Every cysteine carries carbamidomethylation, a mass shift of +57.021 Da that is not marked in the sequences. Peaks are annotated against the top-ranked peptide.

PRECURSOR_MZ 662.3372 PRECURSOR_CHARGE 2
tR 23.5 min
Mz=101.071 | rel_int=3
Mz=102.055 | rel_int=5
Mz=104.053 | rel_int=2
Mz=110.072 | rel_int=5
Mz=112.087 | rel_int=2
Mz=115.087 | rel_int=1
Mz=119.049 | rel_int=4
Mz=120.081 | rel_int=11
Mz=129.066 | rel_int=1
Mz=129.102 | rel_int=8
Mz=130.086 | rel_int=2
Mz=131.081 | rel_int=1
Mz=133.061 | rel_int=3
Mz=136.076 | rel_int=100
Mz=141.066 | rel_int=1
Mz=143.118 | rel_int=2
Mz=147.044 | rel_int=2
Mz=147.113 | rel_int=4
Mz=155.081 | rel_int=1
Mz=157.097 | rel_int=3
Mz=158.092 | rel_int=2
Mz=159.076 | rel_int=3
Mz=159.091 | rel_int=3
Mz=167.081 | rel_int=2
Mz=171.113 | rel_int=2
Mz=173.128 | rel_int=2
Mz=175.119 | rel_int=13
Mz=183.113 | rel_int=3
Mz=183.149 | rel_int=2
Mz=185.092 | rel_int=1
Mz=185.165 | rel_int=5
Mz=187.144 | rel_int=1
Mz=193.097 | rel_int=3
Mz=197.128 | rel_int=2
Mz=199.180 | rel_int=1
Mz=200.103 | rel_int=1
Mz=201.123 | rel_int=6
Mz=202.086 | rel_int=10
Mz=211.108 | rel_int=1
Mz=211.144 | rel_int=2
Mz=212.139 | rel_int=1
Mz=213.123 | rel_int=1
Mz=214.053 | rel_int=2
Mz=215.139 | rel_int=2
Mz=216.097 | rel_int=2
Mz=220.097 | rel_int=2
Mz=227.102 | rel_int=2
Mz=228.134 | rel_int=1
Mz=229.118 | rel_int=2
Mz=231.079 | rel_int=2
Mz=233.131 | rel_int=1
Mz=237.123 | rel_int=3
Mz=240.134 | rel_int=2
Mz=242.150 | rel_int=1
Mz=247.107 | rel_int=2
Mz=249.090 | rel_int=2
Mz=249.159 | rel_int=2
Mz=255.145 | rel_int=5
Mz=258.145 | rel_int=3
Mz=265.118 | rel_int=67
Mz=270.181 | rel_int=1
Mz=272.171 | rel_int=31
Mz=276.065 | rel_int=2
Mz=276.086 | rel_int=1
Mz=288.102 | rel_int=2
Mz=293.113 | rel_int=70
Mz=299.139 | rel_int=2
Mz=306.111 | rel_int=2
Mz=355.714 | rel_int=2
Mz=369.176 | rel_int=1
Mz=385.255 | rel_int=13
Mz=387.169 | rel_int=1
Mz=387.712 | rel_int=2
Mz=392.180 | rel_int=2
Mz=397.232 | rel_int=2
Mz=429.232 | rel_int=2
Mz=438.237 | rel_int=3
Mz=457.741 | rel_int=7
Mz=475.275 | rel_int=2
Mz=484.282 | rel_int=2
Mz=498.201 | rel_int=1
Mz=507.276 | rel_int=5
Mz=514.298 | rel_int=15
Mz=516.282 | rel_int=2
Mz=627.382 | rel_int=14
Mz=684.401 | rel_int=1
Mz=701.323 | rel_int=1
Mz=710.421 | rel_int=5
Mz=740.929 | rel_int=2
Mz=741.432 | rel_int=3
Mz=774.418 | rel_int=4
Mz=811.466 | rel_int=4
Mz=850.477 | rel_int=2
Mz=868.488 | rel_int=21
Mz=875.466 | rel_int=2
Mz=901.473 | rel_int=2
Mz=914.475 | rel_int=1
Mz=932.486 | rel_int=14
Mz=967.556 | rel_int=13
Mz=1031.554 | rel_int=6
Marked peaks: {"102.055": "Imm-E", "104.053": "Imm-M", "112.087": "Imm-R-NH3", "129.102": "int VG-CO", "131.081": "int GT-CO", "136.076": "Imm-Y", "141.066": "int GT-H2O", "157.097": "int VG", "158.092": "y1-NH3", "159.076": "int GT", "175.119": "y1", "183.149": "int IP-CO", "201.123": "int EV-CO", "211.108": "int EV-H2O", "211.144": "int IP", "229.118": "int EV", "231.079": "int TM[Oxidation]-H2O", "240.134": "int VGT-H2O", "249.090": "int TM[Oxidation]", "255.145": "y2-NH3", "258.145": "int VGT", "265.118": "a2", "272.171": "y2", "288.102": "int GTM[Oxidation]-H2O", "293.113": "b2", "306.111": "int GTM[Oxidation]", "355.714": "y6-CH4SO²⁺", "385.255": "y3", "387.712": "y6²⁺", "392.180": "b3", "429.232": "y7-H2O²⁺", "438.237": "y7²⁺", "457.741": "y8-H2O²⁺", "484.282": "y9-CH4SO²⁺", "507.276": "y9-H2O²⁺", "514.298": "y4", "516.282": "y9²⁺", "627.382": "y5", "710.421": "y6-CH4SO", "774.418": "y6", "811.466": "y7-CH4SO", "868.488": "y8-CH4SO", "875.466": "y7", "914.475": "y8-H2O", "932.486": "y8", "967.556": "y9-CH4SO", "1031.554": "y9"}
Match: YEVGTM[Oxidation]IEIPR
Match confidence: near certain, 99%
PTMs: oxidation on M6
Matched intensity: 80%
Bonds covered: 9 of 10
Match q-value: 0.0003
Measured neutral mass: 1322.660 Da
Residues whose order the peaks leave open: Y1-E2

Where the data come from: The protease used was trypsin. Run on Q Exactive, fragmented with HCD.